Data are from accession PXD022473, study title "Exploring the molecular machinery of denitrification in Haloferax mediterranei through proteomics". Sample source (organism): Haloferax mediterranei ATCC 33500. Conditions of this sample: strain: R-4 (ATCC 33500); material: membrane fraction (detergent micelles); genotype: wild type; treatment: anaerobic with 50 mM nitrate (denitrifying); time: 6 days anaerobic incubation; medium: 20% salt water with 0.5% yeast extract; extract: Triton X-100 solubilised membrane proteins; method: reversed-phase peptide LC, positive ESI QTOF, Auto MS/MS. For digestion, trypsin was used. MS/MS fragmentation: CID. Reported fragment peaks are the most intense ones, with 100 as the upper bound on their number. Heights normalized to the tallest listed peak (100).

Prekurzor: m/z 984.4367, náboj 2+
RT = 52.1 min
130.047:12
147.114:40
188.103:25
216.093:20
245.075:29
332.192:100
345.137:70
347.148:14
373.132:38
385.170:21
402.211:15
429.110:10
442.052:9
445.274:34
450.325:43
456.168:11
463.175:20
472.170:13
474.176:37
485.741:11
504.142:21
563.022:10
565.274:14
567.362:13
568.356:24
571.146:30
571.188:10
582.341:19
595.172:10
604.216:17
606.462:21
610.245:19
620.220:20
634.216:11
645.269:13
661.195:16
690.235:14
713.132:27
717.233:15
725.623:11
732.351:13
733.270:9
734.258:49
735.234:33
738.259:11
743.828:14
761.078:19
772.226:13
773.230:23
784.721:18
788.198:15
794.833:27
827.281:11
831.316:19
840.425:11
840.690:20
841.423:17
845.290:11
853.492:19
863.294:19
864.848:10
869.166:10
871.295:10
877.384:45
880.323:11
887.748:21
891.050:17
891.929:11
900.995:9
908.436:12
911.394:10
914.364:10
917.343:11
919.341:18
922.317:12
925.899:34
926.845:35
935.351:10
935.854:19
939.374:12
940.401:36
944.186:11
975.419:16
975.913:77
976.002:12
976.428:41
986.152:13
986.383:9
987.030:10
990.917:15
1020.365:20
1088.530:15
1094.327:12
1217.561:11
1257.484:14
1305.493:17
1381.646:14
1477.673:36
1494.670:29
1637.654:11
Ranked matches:
1. TNEENYETFEEHLGGAK (0.99)
Modified residues: none
Share of listed intensity explained: 36%
Cleavages seen: 11 of 16
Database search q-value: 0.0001
Neutral mass: 1966.859 Da
Residues the ladder does not order: T1-N2, N5-Y6, T8-F9, G14-A16
Ion assignments: 147.114 [y1] | 188.103 [a2] | 216.093 [b2] | 332.192 [y4] | 345.137 [b3] | 373.132 [internal NEE] | 445.274 [y5] | 456.168 [b4-H2O] | 474.176 [b4] | 485.741 [y9-NH3++] | 571.188 [b5-NH3] | 582.341 [y6] | 733.270 [b6-H2O] | 734.258 [b6-NH3] | 840.425 [y8] | 863.294 [b7-NH3] | 880.323 [b7] | 911.394 [b16++] | 975.419 [precursor-H2O++] | 975.913 [precursor-NH3++] | 1088.530 [y10] | 1217.561 [y11] | 1257.484 [b10] | 1477.673 [y13-NH3] | 1494.670 [y13]